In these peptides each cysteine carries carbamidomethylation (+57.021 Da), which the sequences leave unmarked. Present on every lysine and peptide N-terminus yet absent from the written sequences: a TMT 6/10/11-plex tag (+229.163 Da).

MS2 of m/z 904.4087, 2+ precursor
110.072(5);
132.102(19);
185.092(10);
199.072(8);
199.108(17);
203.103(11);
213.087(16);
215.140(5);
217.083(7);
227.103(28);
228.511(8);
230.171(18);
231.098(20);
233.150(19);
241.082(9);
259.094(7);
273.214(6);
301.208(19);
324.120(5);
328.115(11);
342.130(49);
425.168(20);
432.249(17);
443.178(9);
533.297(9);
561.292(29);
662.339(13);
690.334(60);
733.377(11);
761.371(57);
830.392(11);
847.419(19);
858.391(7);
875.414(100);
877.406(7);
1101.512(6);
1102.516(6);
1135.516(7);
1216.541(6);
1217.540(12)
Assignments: [(132.102, "y1 +L"), (233.150, "y2 +T"), (301.208, "b1 +A"), (432.249, "b2 +M"), (561.292, "b3 +E"), (690.334, "b4 +E"), (761.371, "b5 +A"), (875.414, "b6 +N"), (1101.512, "b8 +PE"), (1216.541, "b9 +D"), (215.140, "y2-18"), (858.391, "b6-17"), (273.214, "a1"), (533.297, "a3"), (662.339, "a4"), (733.377, "a5"), (847.419, "a6"), (199.072, "int(DT-18)"), (199.108, "int(PE-28)"), (203.103, "int(TE-28)"), (213.087, "int(TE-18)"), (217.083, "int(DT)"), (227.103, "int(PE)"), (231.098, "int(TE)"), (241.082, "int(EE-18)"), (259.094, "int(EE)"), (324.120, "int(PED-18)"), (342.130, "int(PED)"), (443.178, "int(PEDT)"), (230.171, "cleaved tag"), (1102.516, "b8 isotope")]
Sequence: AMEEANPEDTEETL, firm, 99%
Modifications: only the fixed ones | Molecular formula: C71[13C]4H119N16[15N]O32S | Monoisotopic mass: 1806.8032 Da | Cleavages seen: 10 of 13 | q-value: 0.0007 | From protein: 1,3-beta-glucan synthase component FKS1 (FKS1, P38631) | Residues: 260-273 | Specificity: one end was not made by the enzyme | Order taken from the database: P7-E8, T10-E12

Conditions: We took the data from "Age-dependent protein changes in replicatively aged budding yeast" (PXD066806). Sample organism: Saccharomyces cerevisiae. Sample conditions: strain: BY4743 (diploid); material: isolated nuclei. Enzymatic digestion was performed using trypsin. MS used: Q Exactive.